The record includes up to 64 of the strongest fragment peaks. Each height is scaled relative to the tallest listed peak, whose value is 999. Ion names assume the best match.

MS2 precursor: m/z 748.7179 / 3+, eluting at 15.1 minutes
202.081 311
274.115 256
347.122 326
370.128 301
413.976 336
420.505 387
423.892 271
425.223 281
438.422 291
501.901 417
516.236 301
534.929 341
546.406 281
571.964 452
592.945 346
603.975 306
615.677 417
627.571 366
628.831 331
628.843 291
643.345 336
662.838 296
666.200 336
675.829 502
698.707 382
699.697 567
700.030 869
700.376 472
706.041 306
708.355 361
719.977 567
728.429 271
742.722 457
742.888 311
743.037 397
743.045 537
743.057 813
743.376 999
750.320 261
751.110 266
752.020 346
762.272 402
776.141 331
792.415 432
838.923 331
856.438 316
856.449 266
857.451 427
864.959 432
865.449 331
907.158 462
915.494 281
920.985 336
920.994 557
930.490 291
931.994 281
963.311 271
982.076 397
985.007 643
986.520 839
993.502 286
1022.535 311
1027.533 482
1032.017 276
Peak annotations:
* 202.081 = b2
* 516.236 = b5-NH3
* 628.831 = b12²⁺
* 742.722 = precursor-H2O³⁺
* 742.888 = b14²⁺
* 743.045 = precursor-NH3³⁺
* 743.376 = precursor-NH3³⁺+i
* 792.415 = b15²⁺
* 856.438 = y15²⁺
* 856.449 = b16²⁺
* 920.985 = y16-H2O²⁺
* 985.007 = b18²⁺
* 986.520 = y17²⁺
Peptide call: NSAIFGGARPREEVVQKEQE, 0.90
Mods: none; Error: +1.1 ppm; Cleavages seen: 8 of 19; Stretches of unproven order: N1-S2, I4-F5, G6-E12, E13-V14, K17-E18, Q19-E20

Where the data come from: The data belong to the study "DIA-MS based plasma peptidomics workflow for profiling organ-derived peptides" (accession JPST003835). The sample originates from Mus musculus. Recorded for this sample: material: plasma; extract: endogenous peptide extract. The peptides were not produced by a protease digestion step. Tandem mass spectra were obtained on timsTOF HT.